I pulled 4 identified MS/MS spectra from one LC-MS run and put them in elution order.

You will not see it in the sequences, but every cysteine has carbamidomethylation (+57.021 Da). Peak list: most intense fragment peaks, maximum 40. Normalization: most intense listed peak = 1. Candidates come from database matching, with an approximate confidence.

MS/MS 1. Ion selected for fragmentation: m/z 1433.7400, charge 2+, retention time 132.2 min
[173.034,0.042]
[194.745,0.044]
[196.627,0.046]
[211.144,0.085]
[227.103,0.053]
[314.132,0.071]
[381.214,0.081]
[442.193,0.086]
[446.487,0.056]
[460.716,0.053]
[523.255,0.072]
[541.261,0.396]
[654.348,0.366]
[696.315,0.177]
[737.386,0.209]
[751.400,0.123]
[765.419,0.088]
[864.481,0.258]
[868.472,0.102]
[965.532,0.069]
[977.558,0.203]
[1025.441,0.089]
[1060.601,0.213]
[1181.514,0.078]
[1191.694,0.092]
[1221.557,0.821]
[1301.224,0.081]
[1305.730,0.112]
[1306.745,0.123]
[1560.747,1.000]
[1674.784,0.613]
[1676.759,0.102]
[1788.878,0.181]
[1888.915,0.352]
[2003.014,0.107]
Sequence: LPIPESQVITINPELPVEEAAEDYAK as its M+1 isotope [fairly confident]
PTMs: none
Chemical formula: C129H205N29O44
Peak assignments:
381.214	y(3) +YAK
696.315	y(6) +AED
1025.441	y(9) +EEA
1221.557	y(11) +PV
1560.747	y(14) +PEL
1674.784	y(15) +N
1888.915	y(17) +TI
211.144	b(2) +LP
765.419	b(7)
864.481	b(8) +V
977.558	b(9) +I
1191.694	b(11) +TI
1305.730	b(12) +N
1060.601	b(10)-H2O
227.103	internal PE
314.132	internal PES
442.193	internal PESQ
541.261	internal PESQV
654.348	internal PESQVI

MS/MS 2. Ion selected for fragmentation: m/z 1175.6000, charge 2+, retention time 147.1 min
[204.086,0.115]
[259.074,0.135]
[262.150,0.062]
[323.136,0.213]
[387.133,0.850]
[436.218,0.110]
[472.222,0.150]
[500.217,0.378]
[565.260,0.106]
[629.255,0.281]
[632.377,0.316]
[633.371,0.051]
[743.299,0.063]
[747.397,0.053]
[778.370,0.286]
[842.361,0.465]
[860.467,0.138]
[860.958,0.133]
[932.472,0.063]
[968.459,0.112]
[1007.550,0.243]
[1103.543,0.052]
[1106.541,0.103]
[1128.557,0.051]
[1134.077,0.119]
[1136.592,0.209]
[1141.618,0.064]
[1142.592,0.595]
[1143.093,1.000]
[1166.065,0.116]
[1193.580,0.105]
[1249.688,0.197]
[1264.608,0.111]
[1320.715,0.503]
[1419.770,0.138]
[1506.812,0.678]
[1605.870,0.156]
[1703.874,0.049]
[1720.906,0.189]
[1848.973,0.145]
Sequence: QMQLEN(deam)VSVALEFLDRESIK [fairly confident]
PTMs: deamidation on N6
Chemical formula: C102H168N26O35S
Peak assignments:
632.377	y(5)
747.397	y(6) +D
1007.550	y(8) +FL
1136.592	y(9) +E
1320.715	y(11) +AL
1419.770	y(12) +V
1506.812	y(13) +S
1605.870	y(14) +V
1720.906	y(15) +N(deam)
860.958	y(15)++
1703.874	y(15)-NH3

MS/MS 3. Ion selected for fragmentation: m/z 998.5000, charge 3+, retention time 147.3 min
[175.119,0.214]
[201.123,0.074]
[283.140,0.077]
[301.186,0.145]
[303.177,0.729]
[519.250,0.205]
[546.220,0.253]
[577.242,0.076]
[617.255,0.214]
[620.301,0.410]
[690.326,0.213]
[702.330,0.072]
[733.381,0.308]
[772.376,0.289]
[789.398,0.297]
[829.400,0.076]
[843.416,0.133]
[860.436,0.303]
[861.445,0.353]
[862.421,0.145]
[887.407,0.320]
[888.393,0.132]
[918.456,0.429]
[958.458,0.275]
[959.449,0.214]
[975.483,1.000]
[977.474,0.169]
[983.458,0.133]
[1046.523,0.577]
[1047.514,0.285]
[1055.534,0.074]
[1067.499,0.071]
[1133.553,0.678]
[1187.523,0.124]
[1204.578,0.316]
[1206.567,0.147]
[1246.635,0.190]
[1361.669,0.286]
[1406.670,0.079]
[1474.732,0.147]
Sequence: YMNPAIVAPDAFDIIDLSAGGQLTTDQR as its M+1 isotope [fairly confident]
PTMs: none
Chemical formula: C131H206N34O44S
Peak assignments:
175.119	y(1) +R
303.177	y(2) +Q
519.250	y(4) +TD
620.301	y(5) +T
733.381	y(6) +L
861.445	y(7) +Q
918.456	y(8) +G
975.483	y(9) +G
1046.523	y(10) +A
1133.553	y(11) +S
1246.635	y(12) +L
1361.669	y(13) +D
1474.732	y(14) +I
577.242	b(5)
690.326	b(6) +I
789.398	b(7) +V
860.436	b(8) +A
958.458	y(9)-NH3
1406.670	y(27)-NH3++
772.376	b(7)-NH3
843.416	b(8)-NH3
201.123	internal LS
283.140	internal NPA
546.220	internal PDAFD

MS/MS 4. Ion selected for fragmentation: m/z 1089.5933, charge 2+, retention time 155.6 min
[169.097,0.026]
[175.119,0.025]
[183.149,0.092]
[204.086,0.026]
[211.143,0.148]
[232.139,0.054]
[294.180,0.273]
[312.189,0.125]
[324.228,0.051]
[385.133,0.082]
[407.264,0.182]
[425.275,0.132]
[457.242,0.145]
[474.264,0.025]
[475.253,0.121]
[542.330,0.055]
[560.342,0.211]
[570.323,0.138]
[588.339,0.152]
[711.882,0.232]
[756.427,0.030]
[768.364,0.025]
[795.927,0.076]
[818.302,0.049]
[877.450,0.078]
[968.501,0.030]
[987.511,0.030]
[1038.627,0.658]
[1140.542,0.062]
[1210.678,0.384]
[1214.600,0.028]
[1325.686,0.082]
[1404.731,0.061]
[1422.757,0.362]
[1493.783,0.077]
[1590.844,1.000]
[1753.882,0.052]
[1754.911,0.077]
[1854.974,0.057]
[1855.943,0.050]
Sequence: LPLTYPAPN(deam)GDPILQLLEGR [confident]
PTMs: deamidation on N9
Chemical formula: C100H160N24O30
Peak assignments:
175.119	y(1) +R
232.139	y(2) +G
474.264	y(4) +LE
1038.627	y(9)
1210.678	y(11) +GD
1325.686	y(12) +N(deam)
1422.757	y(13) +P
711.882	y(13)++
1493.783	y(14) +A
1590.844	y(15) +P
795.927	y(15)++
1753.882	y(16) +Y
877.450	y(16)++
1854.974	y(17) +T
211.143	b(2) +LP
324.228	b(3) +L
425.275	b(4) +T
588.339	b(5) +Y
756.427	b(7) +PA
968.501	b(9) +PN(deam)
1140.542	b(11) +GD
457.242	y(4)-NH3
1404.731	y(13)-H2O
407.264	b(4)-H2O
570.323	b(5)-H2O
183.149	a(2)
560.342	a(5)
169.097	internal PA
294.180	internal PLT-H2O
312.189	internal PLT
385.133	internal PN(deam)GD
475.253	internal PLTY

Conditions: Sample origin: Homo sapiens. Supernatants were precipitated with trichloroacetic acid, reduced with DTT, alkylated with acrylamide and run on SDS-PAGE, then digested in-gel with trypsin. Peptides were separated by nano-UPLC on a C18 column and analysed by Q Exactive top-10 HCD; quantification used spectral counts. Proteins were proteolysed with trypsin. Which fragmentation method? HCD.